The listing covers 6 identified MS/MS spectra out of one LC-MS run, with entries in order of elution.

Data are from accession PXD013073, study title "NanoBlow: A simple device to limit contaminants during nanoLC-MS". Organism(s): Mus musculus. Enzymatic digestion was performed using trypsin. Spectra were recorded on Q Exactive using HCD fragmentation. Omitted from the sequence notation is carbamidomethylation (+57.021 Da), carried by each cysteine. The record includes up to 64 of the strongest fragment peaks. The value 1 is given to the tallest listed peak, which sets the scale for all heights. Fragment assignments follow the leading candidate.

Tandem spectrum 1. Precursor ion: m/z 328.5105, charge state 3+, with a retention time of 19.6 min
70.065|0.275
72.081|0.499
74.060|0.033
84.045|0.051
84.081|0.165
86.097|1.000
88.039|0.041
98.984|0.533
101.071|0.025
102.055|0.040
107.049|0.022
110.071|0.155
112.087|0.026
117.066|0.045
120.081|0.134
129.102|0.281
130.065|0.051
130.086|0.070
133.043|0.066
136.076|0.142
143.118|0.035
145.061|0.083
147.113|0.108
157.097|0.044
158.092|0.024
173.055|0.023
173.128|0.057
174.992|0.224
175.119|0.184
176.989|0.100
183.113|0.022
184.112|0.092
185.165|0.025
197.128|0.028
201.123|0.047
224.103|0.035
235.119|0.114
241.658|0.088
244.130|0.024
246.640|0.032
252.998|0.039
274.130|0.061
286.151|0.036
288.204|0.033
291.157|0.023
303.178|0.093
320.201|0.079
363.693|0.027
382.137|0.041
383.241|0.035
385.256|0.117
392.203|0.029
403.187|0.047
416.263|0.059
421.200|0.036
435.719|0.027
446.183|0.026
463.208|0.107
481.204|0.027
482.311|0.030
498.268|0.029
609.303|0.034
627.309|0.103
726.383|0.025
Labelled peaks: {"y1": 147.113, "y1(2+)": 74.060, "y3": 383.241, "y4": 498.268, "y5": 627.309, "y6": 726.383, "y6(2+)": 363.693, "y7(2+)": 392.203, "y8(2+)": 435.719, "b2": 201.123, "y1-H2O": 129.102, "y1-NH3": 130.086, "y5-H2O": 609.303, "b2-H2O": 183.113, "a2": 173.128, "int. SGV": 244.130, "int. EDH": 382.137, "int. VEDH": 481.204, "immonium V": 72.081, "immonium E-H2O": 84.045, "immonium K-NH3": 84.081, "immonium L/I": 86.097, "immonium D": 88.039, "immonium E": 102.055, "immonium H": 110.071}
Candidate peptides:
* LSGVEDHVK [0.99]
Matched intensity: 48%
Protein: Solute carrier family 12 member 2 (Slc12a2, P55012)

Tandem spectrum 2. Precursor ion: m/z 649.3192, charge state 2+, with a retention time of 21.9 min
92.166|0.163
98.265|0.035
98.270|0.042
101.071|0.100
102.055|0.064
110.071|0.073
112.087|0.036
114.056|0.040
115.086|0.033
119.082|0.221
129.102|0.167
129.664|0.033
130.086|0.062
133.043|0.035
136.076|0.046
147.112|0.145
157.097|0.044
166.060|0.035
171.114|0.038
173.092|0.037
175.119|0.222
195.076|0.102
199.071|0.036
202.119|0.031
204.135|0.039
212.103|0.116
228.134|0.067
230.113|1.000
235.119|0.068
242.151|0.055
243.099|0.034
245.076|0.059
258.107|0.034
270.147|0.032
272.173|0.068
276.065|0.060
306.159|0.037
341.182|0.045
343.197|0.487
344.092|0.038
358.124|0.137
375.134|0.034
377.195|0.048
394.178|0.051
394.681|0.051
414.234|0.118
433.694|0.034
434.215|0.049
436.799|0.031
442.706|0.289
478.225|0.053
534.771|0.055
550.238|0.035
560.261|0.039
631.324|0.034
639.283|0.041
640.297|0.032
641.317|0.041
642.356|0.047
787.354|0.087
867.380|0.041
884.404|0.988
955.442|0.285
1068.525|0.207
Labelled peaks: {"y1": 175.119, "y2": 306.159, "y3": 434.215, "y6": 787.354, "y6(2+)": 394.178, "y7": 884.404, "y7(2+)": 442.706, "y8": 955.442, "y8(2+)": 478.225, "y9": 1068.525, "y9(2+)": 534.771, "b2": 230.113, "b3": 343.197, "b4": 414.234, "y7-NH3": 867.380, "b2-H2O": 212.103, "b6-NH3": 631.324, "a2": 202.119, "int. PH": 235.119, "int. QL": 242.151, "int. EQ": 258.107, "immonium Q": 101.071, "immonium E": 102.055, "immonium H": 110.071, "immonium R-NH3": 112.087, "y6(2+) isotope": 394.681}
Candidate peptides:
* TQLAPHSEQMR [0.99]
Matched intensity: 67%
Protein: Apolipoprotein A-I (Apoa1, Q00623)

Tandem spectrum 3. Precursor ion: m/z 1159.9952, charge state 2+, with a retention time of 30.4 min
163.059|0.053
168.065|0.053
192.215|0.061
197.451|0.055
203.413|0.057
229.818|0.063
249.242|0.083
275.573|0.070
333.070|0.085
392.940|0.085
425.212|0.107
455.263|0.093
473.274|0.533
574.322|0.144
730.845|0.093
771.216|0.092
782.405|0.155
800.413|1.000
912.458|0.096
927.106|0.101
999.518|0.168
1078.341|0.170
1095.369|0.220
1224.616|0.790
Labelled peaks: {"y4": 473.274, "y5": 574.322, "y7": 800.413, "y9": 999.518, "y11": 1224.616, "b9": 1095.369, "y4-H2O": 455.263, "y7-H2O": 782.405, "b9-NH3": 1078.341, "int. QPQA": 425.212}
Candidate peptides:
* SEMCENSEQPQAQPETPTQK [0.90]
Matched intensity: 76%
Protein: Reticulon-3 (Rtn3, Q9ES97)

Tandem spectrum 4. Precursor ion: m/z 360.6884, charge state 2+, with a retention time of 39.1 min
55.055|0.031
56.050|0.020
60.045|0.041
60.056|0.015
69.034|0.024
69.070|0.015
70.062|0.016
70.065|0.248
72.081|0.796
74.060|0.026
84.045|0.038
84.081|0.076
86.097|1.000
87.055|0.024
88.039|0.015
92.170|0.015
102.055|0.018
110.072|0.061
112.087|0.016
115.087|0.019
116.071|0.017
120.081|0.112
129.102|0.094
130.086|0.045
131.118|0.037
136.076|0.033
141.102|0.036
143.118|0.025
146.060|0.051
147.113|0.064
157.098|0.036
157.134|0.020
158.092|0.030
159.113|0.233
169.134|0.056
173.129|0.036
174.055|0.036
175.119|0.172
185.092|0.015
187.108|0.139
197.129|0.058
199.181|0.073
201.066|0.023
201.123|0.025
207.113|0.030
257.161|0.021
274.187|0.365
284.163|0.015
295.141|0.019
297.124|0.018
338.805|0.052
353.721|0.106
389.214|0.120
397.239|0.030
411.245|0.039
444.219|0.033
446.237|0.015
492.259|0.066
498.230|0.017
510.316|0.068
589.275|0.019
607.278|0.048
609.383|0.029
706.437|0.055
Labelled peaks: {"y1": 147.113, "y4": 389.214, "y6": 607.278, "y1-H2O": 129.102, "y1-NH3": 130.086, "y6-H2O": 589.275, "y6-H2O(2+)": 295.141, "immonium S": 60.045, "immonium K-NH3": 84.081, "immonium L/I": 86.097, "immonium N": 87.055}
Candidate peptides:
* LMSGANK [0.90]
Matched intensity: 30%
Protein: Glutamate rich 2 (Erich2, E9Q1A6)

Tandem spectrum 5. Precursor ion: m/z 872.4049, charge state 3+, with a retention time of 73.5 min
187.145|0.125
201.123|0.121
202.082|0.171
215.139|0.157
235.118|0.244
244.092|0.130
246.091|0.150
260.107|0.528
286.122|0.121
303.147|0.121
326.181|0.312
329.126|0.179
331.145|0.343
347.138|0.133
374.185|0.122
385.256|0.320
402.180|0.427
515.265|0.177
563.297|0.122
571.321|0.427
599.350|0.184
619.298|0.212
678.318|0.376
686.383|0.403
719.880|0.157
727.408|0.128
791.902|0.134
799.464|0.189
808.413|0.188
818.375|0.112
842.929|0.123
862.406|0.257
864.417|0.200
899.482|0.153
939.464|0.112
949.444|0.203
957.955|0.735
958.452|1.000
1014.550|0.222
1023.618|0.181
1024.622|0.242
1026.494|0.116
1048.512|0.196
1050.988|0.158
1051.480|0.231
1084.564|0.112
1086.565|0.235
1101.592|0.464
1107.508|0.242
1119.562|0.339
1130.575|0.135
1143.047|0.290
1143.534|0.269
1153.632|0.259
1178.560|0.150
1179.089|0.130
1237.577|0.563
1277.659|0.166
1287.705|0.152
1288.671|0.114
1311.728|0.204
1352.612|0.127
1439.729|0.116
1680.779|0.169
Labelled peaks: {"y6": 808.413, "y7": 939.464, "y8": 1026.494, "y10": 1237.577, "y10(2+)": 619.298, "y11": 1352.612, "y14": 1680.779, "y16(2+)": 957.955, "y18(2+)": 1050.988, "y20(2+)": 1143.047, "y21(2+)": 1178.560, "b3": 260.107, "b4": 331.145, "b5": 402.180, "b6": 515.265, "y16-NH3(2+)": 949.444, "a4": 303.147, "a5": 374.185, "int. PHSQL": 563.297, "int. PHSQLD": 678.318, "y16(2+) isotope": 958.452}
Candidate peptides:
* AGMAAIADPHSQLDPNSMYQELQK [0.90]
Matched intensity: 42%
Protein: Long-chain fatty acid transport protein 1 (Slc27a1, Q60714)
Probable second peptide in the scan: TLNEWSSQISPDLVR, 2+, precursor 872.95. Ions: b2 215.139, y5 599.350, y6 686.383, y7 799.464, y10 1101.592

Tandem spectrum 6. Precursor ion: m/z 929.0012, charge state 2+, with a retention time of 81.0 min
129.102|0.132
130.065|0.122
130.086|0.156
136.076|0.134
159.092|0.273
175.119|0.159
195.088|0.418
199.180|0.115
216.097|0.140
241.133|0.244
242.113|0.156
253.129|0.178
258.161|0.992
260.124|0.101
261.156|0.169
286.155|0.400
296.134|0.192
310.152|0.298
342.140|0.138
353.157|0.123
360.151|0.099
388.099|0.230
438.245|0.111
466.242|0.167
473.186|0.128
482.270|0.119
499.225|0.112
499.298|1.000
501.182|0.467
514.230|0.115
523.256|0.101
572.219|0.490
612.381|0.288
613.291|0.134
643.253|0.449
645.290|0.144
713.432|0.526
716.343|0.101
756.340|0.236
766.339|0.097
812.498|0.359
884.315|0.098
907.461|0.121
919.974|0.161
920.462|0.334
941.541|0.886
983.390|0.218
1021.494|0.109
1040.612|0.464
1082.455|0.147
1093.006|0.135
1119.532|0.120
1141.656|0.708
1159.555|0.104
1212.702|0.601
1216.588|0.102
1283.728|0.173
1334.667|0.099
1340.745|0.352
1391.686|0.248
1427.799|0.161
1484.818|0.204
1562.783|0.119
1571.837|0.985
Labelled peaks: {"y1": 175.119, "y4": 499.298, "y5": 612.381, "y6": 713.432, "y7": 812.498, "y8": 941.541, "y9": 1040.612, "y10": 1141.656, "y11": 1212.702, "y12": 1283.728, "y13": 1340.745, "y14": 1427.799, "y15": 1484.818, "y16": 1571.837, "b2": 286.155, "b7": 645.290, "b8": 716.343, "y4-NH3": 482.270, "b5-H2O": 499.225, "a2": 258.161, "int. SGA": 216.097, "immonium W": 159.092}
Candidate peptides:
* WVSGSGAATVEVTLPNLR [0.99]
Matched intensity: 55%
Protein: Reticulon-3 (Rtn3, Q9ES97)